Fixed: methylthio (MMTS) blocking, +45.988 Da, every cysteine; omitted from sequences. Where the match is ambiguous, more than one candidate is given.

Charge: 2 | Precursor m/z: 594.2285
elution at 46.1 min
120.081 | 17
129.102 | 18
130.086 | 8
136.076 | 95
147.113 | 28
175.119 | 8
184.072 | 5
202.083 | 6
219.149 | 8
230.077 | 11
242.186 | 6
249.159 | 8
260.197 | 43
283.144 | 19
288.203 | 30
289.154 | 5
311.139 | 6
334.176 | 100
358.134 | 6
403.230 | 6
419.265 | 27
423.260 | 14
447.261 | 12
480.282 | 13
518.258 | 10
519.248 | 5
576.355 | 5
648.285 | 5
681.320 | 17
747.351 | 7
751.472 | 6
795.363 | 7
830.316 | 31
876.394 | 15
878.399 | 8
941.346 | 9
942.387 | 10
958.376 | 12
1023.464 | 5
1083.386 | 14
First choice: NDQCYDDIR - 99%
Elemental formula: C46H70N14O19S2
Calculated mass: 1186.4383 Da
Precursor mass error: +3.5 ppm
Bond coverage: 7 of 8
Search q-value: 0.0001
Organism: Rattus norvegicus
Observed mass: 1186.442 Da
Peak labels: 136.076 imm Y, 830.316 y6, 288.203 y2, 681.320 y5, 958.376 y7, 230.077 b2, 518.258 y4, 941.346 y7-NH3, 175.119 y1, 358.134 b3, 403.230 y3, 202.083 a2

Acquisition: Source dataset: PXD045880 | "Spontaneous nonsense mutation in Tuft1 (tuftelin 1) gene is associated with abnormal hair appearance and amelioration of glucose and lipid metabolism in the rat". The sample was obtained from Rattus norvegicus. Sample details: strain: BXH6 recombinant inbred; material: liver; genotype: wild type. The protease used was trypsin. The fragmentation method was HCD, and the measurements were made on Orbitrap Exploris 480.